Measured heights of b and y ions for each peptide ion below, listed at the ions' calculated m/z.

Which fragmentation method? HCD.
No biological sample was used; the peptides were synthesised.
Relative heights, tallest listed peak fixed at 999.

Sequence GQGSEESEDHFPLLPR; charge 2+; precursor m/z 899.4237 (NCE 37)
175.119;280 y1,
186.087;220 b2,
243.109;90 b3,
272.172;490 y2,
385.256;120 y3,
498.340;40 y4,
595.393;999 y5,
605.814;30 y10²⁺,
742.461;360 y6,
879.520;619 y7,
994.547;180 y8,
1056.386;90 b10,
1123.589;150 y9,
1203.455;40 b11,
1210.621;260 y10,
1339.664;110 y11,
1468.707;40 y12,
1612.760;50 y14

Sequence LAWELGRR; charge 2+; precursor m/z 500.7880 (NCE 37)
175.119;949 y1,
185.128;260 b2,
251.166;350 y4²⁺,
315.688;80 y5²⁺,
331.220;30 y2,
371.208;340 b3,
388.242;170 y3,
408.727;999 y6²⁺,
444.246;869 y7²⁺,
500.250;190 b4,
613.334;529 b5,
630.368;300 y5,
816.448;230 y6,
826.457;140 b7,
887.485;130 y7

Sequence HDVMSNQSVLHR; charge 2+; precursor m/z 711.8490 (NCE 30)
175.119;214 y1,
253.093;999 b2,
312.178;71 y2,
352.162;357 b3,
425.262;155 y3,
483.202;131 b4,
611.362;71 y5,
643.320;119 y11²⁺,
853.464;83 y7,
940.496;440 y8,
1071.536;559 y9,
1170.605;678 y10,
1285.632;321 y11